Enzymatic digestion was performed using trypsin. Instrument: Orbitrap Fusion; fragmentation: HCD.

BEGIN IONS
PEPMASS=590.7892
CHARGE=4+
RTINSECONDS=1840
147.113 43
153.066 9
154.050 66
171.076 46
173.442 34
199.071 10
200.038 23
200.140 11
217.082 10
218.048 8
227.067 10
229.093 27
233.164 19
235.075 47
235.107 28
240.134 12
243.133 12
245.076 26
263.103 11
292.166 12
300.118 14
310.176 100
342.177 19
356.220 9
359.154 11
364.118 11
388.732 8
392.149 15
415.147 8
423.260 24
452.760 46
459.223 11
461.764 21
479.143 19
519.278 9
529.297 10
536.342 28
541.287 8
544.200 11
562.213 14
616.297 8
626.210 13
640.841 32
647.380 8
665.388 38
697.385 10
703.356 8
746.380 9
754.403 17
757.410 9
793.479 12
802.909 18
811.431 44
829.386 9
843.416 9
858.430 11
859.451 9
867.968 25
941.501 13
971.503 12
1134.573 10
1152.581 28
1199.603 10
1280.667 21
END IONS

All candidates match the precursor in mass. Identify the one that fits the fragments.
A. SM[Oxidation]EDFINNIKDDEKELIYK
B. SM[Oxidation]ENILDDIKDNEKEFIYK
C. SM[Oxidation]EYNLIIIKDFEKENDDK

A, SM[Oxidation]EDFINNIKDDEKELIYK.

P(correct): 99%
Peaks accounted for: 147.11 (y1); 171.08 (b2-CH4SO); 217.08 (internal ED-CO); 227.07 (internal ED-H2O); 229.09 (internal NN); 235.08 (b2); 235.11 (internal DF-CO); 243.13 (internal EL); 245.08 (internal ED); 263.10 (internal DF); 292.17 (y2-H2O); 300.12 (b3-CH4SO); 310.18 (y2); 342.18 (internal INN); 356.22 (internal ELI); 359.15 (internal KDD); 364.12 (b3); 388.73 (y6-NH3^2+); 415.15 (b4-CH4SO); 423.26 (y3); 452.76 (y7-H2O^2+); 461.76 (y7^2+); 479.14 (b4); 519.28 (y8^2+); 536.34 (y4); 541.29 (y13^3+); 562.21 (b5-CH4SO); 626.21 (b5); 640.84 (y10^2+); 647.38 (y5-H2O); 665.39 (y5); 697.39 (y11^2+); 754.40 (y12^2+); 793.48 (y6); 802.91 (y13-NH3^2+); 811.43 (y13^2+); 859.45 (y14-NH3^2+); 867.97 (y14^2+); 941.50 (y15^2+); 1134.57 (y9-H2O); 1152.58 (y9); 1280.67 (y10)